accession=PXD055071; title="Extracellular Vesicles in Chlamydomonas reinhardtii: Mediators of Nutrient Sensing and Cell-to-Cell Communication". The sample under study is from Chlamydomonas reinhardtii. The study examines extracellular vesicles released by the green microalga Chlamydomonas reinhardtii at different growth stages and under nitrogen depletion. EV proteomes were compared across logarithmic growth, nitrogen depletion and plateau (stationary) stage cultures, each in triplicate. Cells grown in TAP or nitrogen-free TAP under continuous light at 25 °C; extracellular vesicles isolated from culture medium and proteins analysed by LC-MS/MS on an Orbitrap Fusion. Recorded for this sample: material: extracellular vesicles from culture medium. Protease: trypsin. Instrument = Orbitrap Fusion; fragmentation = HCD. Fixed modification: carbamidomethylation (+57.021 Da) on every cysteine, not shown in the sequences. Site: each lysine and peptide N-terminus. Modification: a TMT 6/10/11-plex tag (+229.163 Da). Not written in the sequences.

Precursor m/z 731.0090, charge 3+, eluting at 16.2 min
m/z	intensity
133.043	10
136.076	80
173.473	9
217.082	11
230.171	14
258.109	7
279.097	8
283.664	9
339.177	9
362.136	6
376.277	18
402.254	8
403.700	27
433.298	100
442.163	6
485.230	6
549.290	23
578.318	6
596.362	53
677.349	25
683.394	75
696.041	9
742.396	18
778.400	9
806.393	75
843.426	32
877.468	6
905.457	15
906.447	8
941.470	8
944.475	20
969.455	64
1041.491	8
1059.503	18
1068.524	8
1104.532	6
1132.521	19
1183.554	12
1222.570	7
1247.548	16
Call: ATM(ox)QEYYDTCSYGK
Posterior probability: 99%
Next best: nothing close
Modifications: oxidation on M3; Calculated monoisotopic mass: 2190.0015 Da; Precursor mass error: +1.7 ppm; Intensity explained: 88%; Bonds covered: 12 of 13; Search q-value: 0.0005; Measured neutral mass: 2190.005 Da
Fragment ions:
133.043	10	imm C(cam)
136.076	80	imm Y
173.473	9	?
217.082	11	int(DT)
230.171	14	cleaved tag
258.109	7	int(QE)
279.097	8	int(YD)
283.664	9	?
339.177	9	?
362.136	6	?
376.277	18	y1
402.254	8	b2
403.700	27	?
433.298	100	y2
442.163	6	int(YYD)
485.230	6	?
549.290	23	b3
578.318	6	?
596.362	53	y3
677.349	25	b4
683.394	75	y4
696.041	9	?
742.396	18	b5-CH4SO
778.400	9	a5
806.393	75	b5
843.426	32	y5
877.468	6	?
905.457	15	b6-CH4SO
906.447	8	?
941.470	8	?
944.475	20	y6
969.455	64	b6
1041.491	8	y7-H2O
1059.503	18	y7
1068.524	8	b7-CH4SO
1104.532	6	a7
1132.521	19	b7
1183.554	12	b8-CH4SO
1222.570	7	y8
1247.548	16	b8